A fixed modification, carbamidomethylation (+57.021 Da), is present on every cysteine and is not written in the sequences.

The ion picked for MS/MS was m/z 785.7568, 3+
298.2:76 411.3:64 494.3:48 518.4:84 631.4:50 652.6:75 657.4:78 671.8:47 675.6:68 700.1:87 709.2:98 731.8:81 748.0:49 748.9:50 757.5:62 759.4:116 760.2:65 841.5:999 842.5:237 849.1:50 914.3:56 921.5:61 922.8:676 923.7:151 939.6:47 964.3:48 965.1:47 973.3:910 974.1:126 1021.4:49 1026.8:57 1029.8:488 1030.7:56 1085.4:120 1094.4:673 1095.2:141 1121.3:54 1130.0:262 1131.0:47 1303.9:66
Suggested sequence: PAELTYYTLYNGKPLLGTAAAK, probability 0.99
Monoisotopic mass: 2354.2522 Da
Share of listed intensity explained: 83%
Bond coverage: 13 of 21
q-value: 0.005
Neutral mass: 2354.249 Da
Specificity: one end was not made by the enzyme
Stretches of unproven order: Y10-N11, G12-K13, P14-L15, G17-K22
Fragment annotation:
298.2 76 b3
411.3 64 b4
494.3 48 b5-H2O
518.4 84 y6
631.4 50 y7
652.6 75 y13^2+
657.4 78 b6-H2O
671.8 47 unassigned
675.6 68 b6
700.1 87 y14-H2O^2+
709.2 98 y14^2+
731.8 81 unassigned
748.0 49 unassigned
748.9 50 unassigned
757.5 62 unassigned
759.4 116 y15^2+
760.2 65 unassigned
841.5 999 y9
842.5 237 y9 isotope
849.1 50 unassigned
914.3 56 unassigned
921.5 61 b8-H2O
922.8 676 y17^2+
923.7 151 unassigned
939.6 47 b8
964.3 48 y18-H2O^2+
965.1 47 unassigned
973.3 910 y18^2+
974.1 126 unassigned
1021.4 49 unassigned
1026.8 57 y11
1029.8 488 y19^2+
1030.7 56 unassigned
1085.4 120 y20-H2O^2+
1094.4 673 y20^2+
1095.2 141 unassigned
1121.3 54 unassigned
1130.0 262 y21^2+
1131.0 47 unassigned
1303.9 66 y13

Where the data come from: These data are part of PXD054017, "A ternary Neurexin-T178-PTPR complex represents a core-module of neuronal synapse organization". Species listed for the study: Mus musculus and Rattus norvegicus. Sample details: material: brain membrane fraction; treatment: affinity purification with anti-NRX1A; method: Orbitrap Elite, CID top10. Cleavage enzyme: trypsin. Ions fragmented via CID. MS2 resolution: low (0.5 m/z tolerance).